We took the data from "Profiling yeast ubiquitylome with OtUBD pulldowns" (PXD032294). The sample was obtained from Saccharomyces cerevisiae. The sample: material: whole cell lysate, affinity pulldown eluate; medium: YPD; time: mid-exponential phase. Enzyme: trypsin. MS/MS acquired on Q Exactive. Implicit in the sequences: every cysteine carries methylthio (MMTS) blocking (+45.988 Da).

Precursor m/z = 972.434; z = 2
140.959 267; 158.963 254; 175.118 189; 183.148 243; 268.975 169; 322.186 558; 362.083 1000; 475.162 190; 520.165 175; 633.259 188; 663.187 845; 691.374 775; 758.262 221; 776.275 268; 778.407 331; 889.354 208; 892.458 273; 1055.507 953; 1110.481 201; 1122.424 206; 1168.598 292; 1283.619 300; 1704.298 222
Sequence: IPCDWDIYNSPTFQAK (highly likely, 90%)
PTMs: only the fixed ones | Molecular formula: C88H126N20O26S2 | Calculated mass: 1942.8594 Da | Source protein: Uncharacterized endoplasmic reticulum membrane protein YJR015W (YJR015W, P47090) | Species: Saccharomyces cerevisiae | Precursor neutral mass: 1942.853 Da
Fragment assignments: y6 = 691.374 | y7 = 778.407 | y8 = 892.458 | y9 = 1055.507 | y10 = 1168.598 | y11 = 1283.619 | b4 = 475.162 | b6 = 776.275 | b7 = 889.354 | b6-H2O = 758.262 | a2 = 183.148 | int PCD = 362.083 | int PCDWD = 663.187